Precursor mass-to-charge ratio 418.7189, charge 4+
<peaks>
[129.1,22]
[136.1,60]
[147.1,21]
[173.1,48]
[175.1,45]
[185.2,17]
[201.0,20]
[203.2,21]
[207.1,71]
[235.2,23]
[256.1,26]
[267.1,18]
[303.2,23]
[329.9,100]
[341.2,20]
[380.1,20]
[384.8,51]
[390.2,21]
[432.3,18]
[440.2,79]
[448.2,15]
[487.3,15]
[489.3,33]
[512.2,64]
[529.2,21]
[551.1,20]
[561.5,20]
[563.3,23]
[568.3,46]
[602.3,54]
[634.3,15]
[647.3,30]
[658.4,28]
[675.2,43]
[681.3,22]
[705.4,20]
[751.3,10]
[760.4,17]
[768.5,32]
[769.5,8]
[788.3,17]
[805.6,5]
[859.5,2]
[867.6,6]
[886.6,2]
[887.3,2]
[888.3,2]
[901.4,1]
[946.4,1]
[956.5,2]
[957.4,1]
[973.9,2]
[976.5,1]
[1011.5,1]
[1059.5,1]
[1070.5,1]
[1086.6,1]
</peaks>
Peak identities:
- 175.1: y1
- 303.2: y2
- 440.2: y3
- 568.3: y4
- 681.3: y5
- 341.2: y5^2
- 768.5: y6
- 384.8: y6^2
- 867.6: y7
- 529.2: b4
- 751.3: y6-17
- 563.3: y9-18^2
- 512.2: b4-17
- 675.2: b5-17
- 788.3: b6-17
- 487.3: b8-18^2
- 136.1: imm. Y
- 769.5: y6 13C
Likeliest peptide: QERDYLVSLQHQR
Reliability: 0.99
Competing matches: n/a
Modified residues: none
Molecular formula: C71H114N24O23
Monoisotopic mass: 1670.8489 Da
Bond coverage: 8 of 12
Taxon: Mus musculus
Observed mass: 1670.846 Da

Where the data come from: The biological material was derived from Mus musculus. Conditions of this sample: strain: Swiss; material: brain synaptic membrane fraction; time: postnatal day 15. Proteins were digested with trypsin. Fragment spectra were generated by HCD and measured on Orbitrap Fusion. Fragment tolerance: 0.5 m/z.